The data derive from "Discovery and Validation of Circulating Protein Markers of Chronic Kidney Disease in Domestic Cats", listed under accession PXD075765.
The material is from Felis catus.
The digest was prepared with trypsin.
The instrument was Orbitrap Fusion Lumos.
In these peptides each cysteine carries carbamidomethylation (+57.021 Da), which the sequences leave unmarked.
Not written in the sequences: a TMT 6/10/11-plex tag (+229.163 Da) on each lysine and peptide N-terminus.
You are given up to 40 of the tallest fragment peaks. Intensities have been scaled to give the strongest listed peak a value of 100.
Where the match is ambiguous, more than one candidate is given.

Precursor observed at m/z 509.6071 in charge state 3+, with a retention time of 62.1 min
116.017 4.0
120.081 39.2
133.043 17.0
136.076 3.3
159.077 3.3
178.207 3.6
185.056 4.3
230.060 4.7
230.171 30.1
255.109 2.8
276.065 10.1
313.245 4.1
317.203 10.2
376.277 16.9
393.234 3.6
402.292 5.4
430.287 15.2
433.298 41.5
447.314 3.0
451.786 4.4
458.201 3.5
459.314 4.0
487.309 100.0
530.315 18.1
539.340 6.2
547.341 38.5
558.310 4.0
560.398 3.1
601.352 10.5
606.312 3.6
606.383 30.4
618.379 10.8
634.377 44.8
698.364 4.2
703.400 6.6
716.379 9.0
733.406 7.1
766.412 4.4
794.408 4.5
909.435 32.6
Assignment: SLGFCDANGK
Probability correct: 99%
Molecular formula: C60[13C]8H109N15[15N]2O20S; Calculated mass: 1525.7965 Da; Precursor error: +2.0 ppm; Explained intensity: 87%; Bond coverage: 9 of 9; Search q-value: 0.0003; Taxon: Felis catus; Measured neutral mass: 1525.799 Da; Order not fixed by the main ion series: none
Peak identities:
116.017 4.0 ?
120.081 39.2 imm(F)
133.043 17.0 imm(C(cam))
136.076 3.3 ?
159.077 3.3 ?
178.207 3.6 ?
185.056 4.3 ?
230.060 4.7 ?
230.171 30.1 cleaved tag
255.109 2.8 ?
276.065 10.1 internal-CD
313.245 4.1 ?
317.203 10.2 b1
376.277 16.9 y1
393.234 3.6 ?
402.292 5.4 a2
430.287 15.2 b2
433.298 41.5 y2
447.314 3.0 ?
451.786 4.4 ?
458.201 3.5 ?
459.314 4.0 a3
487.309 100.0 b3
530.315 18.1 y3-NH3
539.340 6.2 ?
547.341 38.5 y3
558.310 4.0 ?
560.398 3.1 ?
601.352 10.5 y4-NH3
606.312 3.6 ?
606.383 30.4 a4
618.379 10.8 y4
634.377 44.8 b4
698.364 4.2 ?
703.400 6.6 ?
716.379 9.0 y5-NH3
733.406 7.1 y5
766.412 4.4 a5
794.408 4.5 b5
909.435 32.6 b6